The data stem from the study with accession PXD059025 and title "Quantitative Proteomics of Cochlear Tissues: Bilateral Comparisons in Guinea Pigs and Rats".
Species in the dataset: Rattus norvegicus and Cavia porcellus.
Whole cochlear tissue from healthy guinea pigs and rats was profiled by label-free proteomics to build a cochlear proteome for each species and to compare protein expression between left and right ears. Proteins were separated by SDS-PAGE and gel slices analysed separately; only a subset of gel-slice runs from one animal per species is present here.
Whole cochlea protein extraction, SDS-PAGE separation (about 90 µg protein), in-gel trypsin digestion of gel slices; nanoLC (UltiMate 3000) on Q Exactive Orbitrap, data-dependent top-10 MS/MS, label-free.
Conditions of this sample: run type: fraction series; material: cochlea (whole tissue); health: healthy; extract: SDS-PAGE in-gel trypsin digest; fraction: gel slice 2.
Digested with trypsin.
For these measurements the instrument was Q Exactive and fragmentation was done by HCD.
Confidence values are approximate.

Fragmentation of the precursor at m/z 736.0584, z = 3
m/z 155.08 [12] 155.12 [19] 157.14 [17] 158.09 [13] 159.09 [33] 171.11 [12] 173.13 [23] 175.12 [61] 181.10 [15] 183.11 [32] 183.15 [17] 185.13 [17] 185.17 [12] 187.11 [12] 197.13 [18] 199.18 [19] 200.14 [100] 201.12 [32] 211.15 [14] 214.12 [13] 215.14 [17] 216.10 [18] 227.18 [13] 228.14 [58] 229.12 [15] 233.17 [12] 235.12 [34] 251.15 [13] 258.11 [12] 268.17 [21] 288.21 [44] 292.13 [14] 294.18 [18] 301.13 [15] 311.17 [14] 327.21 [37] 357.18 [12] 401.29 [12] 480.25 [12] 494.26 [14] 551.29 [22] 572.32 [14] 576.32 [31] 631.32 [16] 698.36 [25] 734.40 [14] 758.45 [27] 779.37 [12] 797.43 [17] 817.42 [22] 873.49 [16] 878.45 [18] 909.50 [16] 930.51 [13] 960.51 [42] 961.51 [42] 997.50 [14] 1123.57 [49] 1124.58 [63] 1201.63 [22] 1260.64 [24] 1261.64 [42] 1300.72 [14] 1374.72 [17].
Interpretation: ISQVEDPHVGLAYVFGPYSK
Conf.: 0.90
Matched intensity: 14%; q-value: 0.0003; From protein: Collagen alpha-1(XVIII) chain (Col18a1, A0A8I6GLR1); Organism: Rattus norvegicus; Order not fixed by the main ion series: I1-S2, Q3-H8, G10-Y13, P17-K20
Ions assigned: 494.26 = y4, 551.29 = y5 +G, 698.36 = y6 +F, 797.43 = y7 +V, 1201.63 = y11, 1300.72 = y12 +V, 201.12 = b2 +IS, 183.11 = b2-H2O, 311.17 = b3-H2O, 173.13 = a2